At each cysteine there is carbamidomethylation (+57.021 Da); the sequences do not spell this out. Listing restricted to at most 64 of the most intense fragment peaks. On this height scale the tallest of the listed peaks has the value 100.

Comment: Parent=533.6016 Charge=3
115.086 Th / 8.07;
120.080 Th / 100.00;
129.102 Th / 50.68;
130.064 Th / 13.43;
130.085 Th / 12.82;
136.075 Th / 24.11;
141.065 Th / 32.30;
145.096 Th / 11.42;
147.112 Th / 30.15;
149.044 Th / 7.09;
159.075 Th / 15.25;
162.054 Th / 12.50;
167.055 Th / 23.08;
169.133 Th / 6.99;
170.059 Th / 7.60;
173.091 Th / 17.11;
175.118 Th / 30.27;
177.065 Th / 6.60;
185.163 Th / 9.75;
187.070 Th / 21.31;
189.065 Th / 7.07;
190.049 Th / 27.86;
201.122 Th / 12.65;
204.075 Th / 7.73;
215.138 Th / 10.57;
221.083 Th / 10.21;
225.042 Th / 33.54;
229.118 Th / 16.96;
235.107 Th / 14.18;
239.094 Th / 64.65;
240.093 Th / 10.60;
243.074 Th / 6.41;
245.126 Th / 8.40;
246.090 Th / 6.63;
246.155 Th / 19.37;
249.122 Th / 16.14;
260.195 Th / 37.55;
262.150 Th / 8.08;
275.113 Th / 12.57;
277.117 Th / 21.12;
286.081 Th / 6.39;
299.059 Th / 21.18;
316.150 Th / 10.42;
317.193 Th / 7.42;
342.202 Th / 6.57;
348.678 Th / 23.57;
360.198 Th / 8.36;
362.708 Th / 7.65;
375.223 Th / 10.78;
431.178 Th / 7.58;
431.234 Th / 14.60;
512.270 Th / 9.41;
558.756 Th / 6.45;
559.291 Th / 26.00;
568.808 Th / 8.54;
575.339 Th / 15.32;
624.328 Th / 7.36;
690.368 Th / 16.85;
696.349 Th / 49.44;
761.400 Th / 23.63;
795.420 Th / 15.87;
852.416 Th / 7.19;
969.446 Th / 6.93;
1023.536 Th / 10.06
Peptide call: ADFELDLVHQANAR (99%)
Calculated monoisotopic mass: 1597.7849 Da
Mass error: -1.2 ppm
Explained intensity: 33%
Protein: gamma-glutamyl-gamma-aminobutyrate hydrolase (NITMOv2_0185, A0A0K2G6R9)
Residues: 95-108
Species: Nitrospira moscoviensis
Measured neutral mass: 1597.783 Da
Residues whose order the peaks leave open: A1-D2, F3-E4, D6-L7
Peaks accounted for:
120.08  immonium F
159.08  a2
175.12  y1
187.07  b2
246.16  y2
342.20  int. LDL
348.68  y6^2
360.20  y3
431.23  y4
512.27  y9^2
559.29  y5
568.81  y10^2
624.33  y11-H2O^2
696.35  y6
795.42  y7
1023.54  y9

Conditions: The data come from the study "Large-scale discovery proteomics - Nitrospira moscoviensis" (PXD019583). The sample material stems from Nitrospira moscoviensis. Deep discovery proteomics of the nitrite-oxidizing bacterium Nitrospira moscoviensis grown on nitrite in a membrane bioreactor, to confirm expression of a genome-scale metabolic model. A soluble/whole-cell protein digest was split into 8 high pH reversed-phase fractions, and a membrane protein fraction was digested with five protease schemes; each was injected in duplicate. Experimental condition: run type: fraction series; strain: M-1; genome: NZ_CP011801.1; material: cells; medium: NOB mineral salts medium with nitrite; setting: membrane bioreactor, steady state; extract: soluble protein fraction, high pH reversed-phase fractionated; fraction: high pH fraction 4. Enzymatic digestion was performed using trypsin. The data come from Q Exactive.